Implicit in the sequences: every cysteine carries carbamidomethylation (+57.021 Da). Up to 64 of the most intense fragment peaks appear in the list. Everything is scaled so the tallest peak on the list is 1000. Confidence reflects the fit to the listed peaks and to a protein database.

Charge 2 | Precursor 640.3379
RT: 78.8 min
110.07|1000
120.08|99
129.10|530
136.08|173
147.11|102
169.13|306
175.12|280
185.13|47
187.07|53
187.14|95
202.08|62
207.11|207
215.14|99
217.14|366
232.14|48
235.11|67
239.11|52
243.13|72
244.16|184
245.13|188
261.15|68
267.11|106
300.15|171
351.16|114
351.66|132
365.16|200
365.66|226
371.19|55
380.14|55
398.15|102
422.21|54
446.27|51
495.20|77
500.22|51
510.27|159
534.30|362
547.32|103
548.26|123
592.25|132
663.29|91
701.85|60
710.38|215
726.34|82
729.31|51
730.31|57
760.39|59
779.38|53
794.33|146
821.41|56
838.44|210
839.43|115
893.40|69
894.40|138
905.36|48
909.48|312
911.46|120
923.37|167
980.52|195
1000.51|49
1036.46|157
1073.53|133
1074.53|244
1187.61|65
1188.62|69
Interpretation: ADLAAQYTTIGR [very high]
Modified residues: none
Formula: C55H90N16O19
Source protein: N-sulfoglucosamine sulfohydrolase (Sgsh, Q9JHK6)
Species: Mus musculus
Residues whose order the peaks leave open: A1-D2, T9-I10
Fragment annotation: 136.08 -> imm(Y), 175.12 -> y1, 187.07 -> b2, 232.14 -> y2, 300.15 -> b3, 371.19 -> b4, 446.27 -> y4, 547.32 -> y5, 710.38 -> y6, 821.41 -> y7-NH3, 838.44 -> y7, 909.48 -> y8, 980.52 -> y9
Probable co-eluting peptide: HEMPPHIYAITDTAYR, 3+, precursor 638.97. Ions: 267.11 -> b2, 398.15 -> b3, 495.20 -> b4, 510.27 -> y4, 592.25 -> b5, 726.34 -> y6, 729.31 -> b6, 1073.53 -> y9

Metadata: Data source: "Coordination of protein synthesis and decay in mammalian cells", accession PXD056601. Material from Mus musculus was analysed. Enzyme: trypsin. The spectra come from Orbitrap Exploris 480, and fragmentation was by HCD.